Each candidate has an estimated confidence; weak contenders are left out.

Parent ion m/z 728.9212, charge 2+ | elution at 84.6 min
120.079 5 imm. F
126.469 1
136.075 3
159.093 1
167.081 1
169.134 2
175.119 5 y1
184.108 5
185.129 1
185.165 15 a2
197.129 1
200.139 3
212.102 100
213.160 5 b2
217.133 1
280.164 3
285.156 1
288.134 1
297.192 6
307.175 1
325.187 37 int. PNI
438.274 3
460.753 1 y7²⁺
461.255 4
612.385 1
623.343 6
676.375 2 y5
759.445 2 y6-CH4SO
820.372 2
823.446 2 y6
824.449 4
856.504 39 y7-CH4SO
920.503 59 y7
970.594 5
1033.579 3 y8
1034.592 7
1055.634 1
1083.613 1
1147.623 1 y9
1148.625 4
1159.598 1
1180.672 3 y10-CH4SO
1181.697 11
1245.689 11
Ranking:
#1 LVPNIPFQM[+15.9949]LLR [0.99]
Elemental formula: C68H113N17O16S | Calculated monoisotopic mass: 1455.8272 Da | Precursor mass error: +0.4 ppm | Explained intensity: 48% | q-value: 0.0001 | Protein: Pyruvate carboxylase (SMACR_05967, A0A8S8ZUM7) | Residues: 606-617 | Taxon: Sordaria macrospora | Precursor neutral mass: 1455.828 Da

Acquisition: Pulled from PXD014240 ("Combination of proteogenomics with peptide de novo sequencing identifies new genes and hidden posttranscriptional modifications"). The analysed material came from Sordaria macrospora. Experimental condition: strain: R19027 (wild type); genotype: wild type; genome: PRJNA391581; material: mycelium; time: 7 days; medium: BMM liquid medium; method: trypsin digestion, pH 8. Proteins were subjected to digestion with trypsin.